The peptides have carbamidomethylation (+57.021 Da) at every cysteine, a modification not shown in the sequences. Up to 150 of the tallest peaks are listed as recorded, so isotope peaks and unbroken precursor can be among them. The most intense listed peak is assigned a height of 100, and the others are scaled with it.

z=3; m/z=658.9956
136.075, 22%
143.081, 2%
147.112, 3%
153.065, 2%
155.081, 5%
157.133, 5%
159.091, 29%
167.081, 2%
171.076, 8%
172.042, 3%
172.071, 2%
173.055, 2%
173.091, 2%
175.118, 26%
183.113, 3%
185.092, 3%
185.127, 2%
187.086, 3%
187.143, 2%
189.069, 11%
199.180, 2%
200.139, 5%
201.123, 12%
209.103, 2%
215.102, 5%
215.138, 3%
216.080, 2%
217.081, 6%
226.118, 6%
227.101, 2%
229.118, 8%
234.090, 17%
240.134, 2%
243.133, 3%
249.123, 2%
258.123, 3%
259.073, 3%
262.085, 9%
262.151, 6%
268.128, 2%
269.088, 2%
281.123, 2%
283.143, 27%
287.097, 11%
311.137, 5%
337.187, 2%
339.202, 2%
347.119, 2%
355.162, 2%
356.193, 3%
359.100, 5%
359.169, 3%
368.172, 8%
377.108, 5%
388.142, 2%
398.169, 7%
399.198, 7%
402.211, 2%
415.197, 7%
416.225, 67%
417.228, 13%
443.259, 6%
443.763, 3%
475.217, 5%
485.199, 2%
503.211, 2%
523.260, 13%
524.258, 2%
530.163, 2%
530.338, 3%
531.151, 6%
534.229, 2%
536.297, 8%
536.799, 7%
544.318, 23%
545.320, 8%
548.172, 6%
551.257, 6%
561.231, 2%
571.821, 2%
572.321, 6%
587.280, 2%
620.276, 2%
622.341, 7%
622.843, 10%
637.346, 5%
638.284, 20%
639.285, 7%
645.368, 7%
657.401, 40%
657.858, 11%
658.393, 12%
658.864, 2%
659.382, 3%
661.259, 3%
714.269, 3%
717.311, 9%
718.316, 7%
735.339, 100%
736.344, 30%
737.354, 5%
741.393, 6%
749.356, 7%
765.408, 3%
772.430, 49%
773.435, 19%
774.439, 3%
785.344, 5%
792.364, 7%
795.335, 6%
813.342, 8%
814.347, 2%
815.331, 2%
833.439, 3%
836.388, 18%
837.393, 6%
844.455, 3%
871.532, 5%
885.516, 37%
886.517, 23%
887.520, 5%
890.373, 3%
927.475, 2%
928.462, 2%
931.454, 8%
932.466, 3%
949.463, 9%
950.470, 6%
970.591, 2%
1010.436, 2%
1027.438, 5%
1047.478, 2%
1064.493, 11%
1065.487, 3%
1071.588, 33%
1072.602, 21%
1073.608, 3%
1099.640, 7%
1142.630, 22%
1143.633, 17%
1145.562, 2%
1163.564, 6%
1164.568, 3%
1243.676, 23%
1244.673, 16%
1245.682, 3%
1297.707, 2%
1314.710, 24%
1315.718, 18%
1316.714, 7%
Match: CTDGNIATAWLDLKPSGR, near certain, 99%
Mods: only the fixed ones
Elemental formula: C84H135N25O28S
Calculated mass: 1973.9629 Da
Matched intensity: 49%
Bonds covered: 12 of 17
From protein: Protein kinase C (MEDL_32027, A0A8S3SD67)
Organism: Mytilus edulis
Precursor neutral mass: 1973.965 Da
Residues whose order the peaks leave open: C1-T2, G4-N5, D12-L13, P15-G17
Peak identities: y1+ 175.12; y4+ 416.23; y5+ 544.32; y7+ 772.43; y8+ 885.52; y8++ 443.26; y9+ 1071.59; y9++ 536.30; y10+ 1142.63; y10++ 571.82; y11+ 1243.68; y11++ 622.34; y12+ 1314.71; b2+ 262.09; b3+ 377.11; b5+ 548.17; b6+ 661.26; y4-NH3+ 399.20; b3-H2O+ 359.10; b5-H2O+ 530.16; b5-NH3+ 531.15; b8-H2O+ 815.33; a2+ 234.09; internal AT-H2O 155.08; internal IA-CO 157.13; internal PS-H2O 167.08; internal GN 172.07; internal DG 173.06; internal AT 173.09; internal PS 185.09; internal IA 185.13; internal LD-CO 201.12; internal TD 217.08; internal LD 229.12; internal AW 258.12; internal DGN 287.10; internal GNIA 356.19; internal TAW 359.17; internal WLD 415.20; Imm-W 159.09; y4+ 13C 417.23; y8++ 13C 443.76; y9++ 13C 536.80; y5+ 13C 545.32; y11++ 13C 622.84; y7+ 13C 773.44; y7+ 13C2 774.44; y8+ 13C 886.52; y8+ 13C2 887.52; y10+ 13C 1143.63; y11+ 13C 1244.67; y11+ 13C2 1245.68; y12+ 13C 1315.72; y12+ 13C2 1316.71

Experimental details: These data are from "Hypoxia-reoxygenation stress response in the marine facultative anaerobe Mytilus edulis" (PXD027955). Sample species: Mytilus edulis. Experimental condition: material: digestive gland mitochondria; extract: phosphoprotein enrichment; treatment: normoxic control. The peptides come from proteins digested with trypsin. The mass spectrometer used for acquisition was Q Exactive.